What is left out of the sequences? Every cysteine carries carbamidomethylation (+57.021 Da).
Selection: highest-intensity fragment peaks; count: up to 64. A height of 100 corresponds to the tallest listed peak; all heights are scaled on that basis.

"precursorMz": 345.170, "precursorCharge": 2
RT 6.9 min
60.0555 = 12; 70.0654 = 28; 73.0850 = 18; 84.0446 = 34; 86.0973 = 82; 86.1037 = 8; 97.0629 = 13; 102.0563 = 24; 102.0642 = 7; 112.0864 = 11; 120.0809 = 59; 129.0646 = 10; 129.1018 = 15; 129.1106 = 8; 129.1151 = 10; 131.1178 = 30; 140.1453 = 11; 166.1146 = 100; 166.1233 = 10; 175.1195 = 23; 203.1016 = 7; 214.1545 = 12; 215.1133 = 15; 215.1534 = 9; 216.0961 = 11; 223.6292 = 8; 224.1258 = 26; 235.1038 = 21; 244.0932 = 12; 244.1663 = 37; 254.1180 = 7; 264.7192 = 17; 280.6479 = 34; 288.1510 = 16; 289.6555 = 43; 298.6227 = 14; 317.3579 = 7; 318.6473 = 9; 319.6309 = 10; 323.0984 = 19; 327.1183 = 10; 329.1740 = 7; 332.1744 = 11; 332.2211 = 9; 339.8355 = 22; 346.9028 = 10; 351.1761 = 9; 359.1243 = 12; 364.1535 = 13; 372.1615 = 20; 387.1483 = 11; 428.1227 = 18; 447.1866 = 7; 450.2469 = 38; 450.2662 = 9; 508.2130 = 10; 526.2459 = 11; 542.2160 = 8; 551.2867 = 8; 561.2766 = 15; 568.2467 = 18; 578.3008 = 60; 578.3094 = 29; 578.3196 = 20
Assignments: 175.1195 = y1 +R, 561.2766 = y7, 129.0646 = b2 +GA, 216.0961 = b3 +S, 215.1133 = y2-NH3, 112.0864 = imm R-NH3, 129.1151 = imm R
Ranking: {"GASGGAGGR": "strong"}
Elemental formula: C25H44N12O11
Matched intensity: 8%
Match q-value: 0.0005
Species: Homo sapiens
Observed mass: 688.325 Da
Order not shown by the fragments: G1-A2, G4-G8

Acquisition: The sample was prepared from Homo sapiens. The proteins underwent trypsin digestion. Ions fragmented via CID.